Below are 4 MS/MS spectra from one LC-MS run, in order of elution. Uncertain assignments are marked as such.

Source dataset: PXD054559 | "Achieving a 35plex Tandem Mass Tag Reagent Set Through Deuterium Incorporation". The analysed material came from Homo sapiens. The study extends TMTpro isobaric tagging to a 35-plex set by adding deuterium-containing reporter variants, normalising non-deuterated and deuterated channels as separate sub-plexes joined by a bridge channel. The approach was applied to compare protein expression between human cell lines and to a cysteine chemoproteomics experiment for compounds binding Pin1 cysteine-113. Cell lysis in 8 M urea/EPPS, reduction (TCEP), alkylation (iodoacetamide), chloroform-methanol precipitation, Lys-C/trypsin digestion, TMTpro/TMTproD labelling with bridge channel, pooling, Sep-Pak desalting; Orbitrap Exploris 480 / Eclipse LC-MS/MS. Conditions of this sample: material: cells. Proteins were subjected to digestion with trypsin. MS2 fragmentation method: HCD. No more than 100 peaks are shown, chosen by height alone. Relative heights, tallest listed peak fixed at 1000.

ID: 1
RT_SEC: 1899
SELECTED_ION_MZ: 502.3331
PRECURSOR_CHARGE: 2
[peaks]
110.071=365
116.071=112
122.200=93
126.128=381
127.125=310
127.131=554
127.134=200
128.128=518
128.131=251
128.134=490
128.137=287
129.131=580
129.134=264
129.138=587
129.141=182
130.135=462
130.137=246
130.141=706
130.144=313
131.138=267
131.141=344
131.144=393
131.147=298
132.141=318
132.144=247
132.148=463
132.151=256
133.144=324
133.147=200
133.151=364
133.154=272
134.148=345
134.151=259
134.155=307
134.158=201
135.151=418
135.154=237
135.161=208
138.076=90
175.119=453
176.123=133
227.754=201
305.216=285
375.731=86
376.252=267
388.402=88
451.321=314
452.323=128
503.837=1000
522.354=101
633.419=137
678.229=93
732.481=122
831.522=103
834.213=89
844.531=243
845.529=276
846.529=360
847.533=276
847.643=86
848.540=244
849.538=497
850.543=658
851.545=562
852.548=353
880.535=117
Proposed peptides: no reliable match

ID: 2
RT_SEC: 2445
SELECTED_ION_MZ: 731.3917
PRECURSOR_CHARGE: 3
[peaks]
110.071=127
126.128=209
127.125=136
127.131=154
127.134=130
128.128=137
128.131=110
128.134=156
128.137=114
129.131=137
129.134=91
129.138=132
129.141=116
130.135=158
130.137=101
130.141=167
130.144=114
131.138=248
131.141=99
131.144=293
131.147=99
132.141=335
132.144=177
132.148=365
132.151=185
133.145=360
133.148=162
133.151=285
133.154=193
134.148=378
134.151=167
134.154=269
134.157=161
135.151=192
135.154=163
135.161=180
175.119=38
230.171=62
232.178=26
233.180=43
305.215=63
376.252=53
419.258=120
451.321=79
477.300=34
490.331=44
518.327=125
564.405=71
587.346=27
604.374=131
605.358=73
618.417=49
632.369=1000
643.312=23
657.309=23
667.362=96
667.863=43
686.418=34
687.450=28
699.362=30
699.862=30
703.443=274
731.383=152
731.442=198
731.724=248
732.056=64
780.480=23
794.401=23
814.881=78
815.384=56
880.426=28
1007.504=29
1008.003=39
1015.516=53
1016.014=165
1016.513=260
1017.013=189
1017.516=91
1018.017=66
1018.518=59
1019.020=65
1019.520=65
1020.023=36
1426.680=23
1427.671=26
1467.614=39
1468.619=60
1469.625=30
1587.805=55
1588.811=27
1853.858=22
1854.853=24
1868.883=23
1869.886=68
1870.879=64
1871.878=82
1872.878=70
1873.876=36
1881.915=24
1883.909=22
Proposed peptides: unassigned

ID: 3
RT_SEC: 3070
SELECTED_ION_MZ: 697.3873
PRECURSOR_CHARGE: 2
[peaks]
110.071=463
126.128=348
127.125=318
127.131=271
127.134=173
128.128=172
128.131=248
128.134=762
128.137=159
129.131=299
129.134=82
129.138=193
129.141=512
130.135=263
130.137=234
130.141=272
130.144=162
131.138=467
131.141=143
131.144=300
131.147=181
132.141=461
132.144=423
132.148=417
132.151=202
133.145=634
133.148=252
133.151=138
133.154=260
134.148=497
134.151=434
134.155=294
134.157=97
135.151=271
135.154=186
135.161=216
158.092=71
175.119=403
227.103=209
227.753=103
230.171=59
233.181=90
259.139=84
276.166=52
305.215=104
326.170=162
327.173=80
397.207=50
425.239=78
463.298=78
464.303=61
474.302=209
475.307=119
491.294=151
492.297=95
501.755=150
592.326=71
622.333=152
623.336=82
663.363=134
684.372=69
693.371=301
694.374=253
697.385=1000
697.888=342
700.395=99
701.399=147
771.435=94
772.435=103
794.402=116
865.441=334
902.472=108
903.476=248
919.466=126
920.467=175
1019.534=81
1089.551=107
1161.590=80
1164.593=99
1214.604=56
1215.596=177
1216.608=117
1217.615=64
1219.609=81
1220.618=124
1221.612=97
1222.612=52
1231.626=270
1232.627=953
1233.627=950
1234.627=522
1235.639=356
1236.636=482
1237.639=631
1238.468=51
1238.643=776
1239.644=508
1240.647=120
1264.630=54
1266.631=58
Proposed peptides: unknown

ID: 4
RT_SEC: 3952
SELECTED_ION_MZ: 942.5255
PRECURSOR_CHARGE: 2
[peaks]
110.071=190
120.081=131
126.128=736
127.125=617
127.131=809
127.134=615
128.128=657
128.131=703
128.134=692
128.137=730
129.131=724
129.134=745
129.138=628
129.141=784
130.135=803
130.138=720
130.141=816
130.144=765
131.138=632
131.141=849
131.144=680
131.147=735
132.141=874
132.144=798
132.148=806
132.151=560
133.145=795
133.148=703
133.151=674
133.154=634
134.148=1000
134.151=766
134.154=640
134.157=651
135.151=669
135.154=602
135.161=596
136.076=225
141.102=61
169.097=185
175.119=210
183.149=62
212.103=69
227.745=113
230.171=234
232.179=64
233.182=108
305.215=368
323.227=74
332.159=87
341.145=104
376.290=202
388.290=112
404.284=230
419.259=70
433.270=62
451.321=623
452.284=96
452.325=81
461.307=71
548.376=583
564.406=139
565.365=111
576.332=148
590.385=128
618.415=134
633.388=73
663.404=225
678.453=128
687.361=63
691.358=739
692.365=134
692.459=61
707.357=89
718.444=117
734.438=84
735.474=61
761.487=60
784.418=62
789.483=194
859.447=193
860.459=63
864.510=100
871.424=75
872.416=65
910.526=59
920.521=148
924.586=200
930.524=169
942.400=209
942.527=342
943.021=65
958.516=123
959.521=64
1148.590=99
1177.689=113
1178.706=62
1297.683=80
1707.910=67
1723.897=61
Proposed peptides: unidentified